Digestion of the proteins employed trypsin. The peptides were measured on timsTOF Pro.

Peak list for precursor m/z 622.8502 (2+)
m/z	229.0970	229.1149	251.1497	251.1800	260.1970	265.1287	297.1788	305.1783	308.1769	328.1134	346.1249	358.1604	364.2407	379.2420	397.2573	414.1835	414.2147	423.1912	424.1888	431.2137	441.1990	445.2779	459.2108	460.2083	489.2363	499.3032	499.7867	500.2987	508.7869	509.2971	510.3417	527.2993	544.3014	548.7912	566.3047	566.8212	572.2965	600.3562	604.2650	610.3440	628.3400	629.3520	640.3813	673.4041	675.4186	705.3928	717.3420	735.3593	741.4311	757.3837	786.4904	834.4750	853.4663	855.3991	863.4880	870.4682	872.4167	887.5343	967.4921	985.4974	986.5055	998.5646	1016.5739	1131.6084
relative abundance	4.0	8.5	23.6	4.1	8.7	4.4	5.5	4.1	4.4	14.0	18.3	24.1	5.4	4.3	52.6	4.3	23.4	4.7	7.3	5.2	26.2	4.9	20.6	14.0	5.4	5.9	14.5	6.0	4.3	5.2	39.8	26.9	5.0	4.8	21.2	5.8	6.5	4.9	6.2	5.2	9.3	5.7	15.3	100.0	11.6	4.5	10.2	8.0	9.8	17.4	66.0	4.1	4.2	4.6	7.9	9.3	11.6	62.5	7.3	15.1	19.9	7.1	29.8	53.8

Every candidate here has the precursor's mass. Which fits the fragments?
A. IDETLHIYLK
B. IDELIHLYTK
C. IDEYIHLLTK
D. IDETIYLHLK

D
Per candidate, the matched b and y ions number 13 for A, 8 for B, 7 for C and 16 for D.

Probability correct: 99%
Ion assignments: 673.40 y5 | 786.49 y6 | 887.53 y7 | 1131.61 y9 | 397.26 y3 | 510.34 y4 | 1016.57 y8 | 527.30 int(IYLH) | 441.20 b4-18 | 358.16 b3 | 251.15 int(LH) | 414.21 int(YLH) | 566.30 y9^2+ | 459.21 b4 | 346.12 int(DET) | 985.50 b8 | 499.79 y8-18^2+ | 328.11 int(DET-18) | 717.34 b6-18 | 260.20 y2 | 229.11 b2 | 735.36 b6 | 967.49 b8-18 | 998.56 y8-18 | 572.30 b5 | 431.21 a4 | 544.30 a5 | 508.79 y8^2+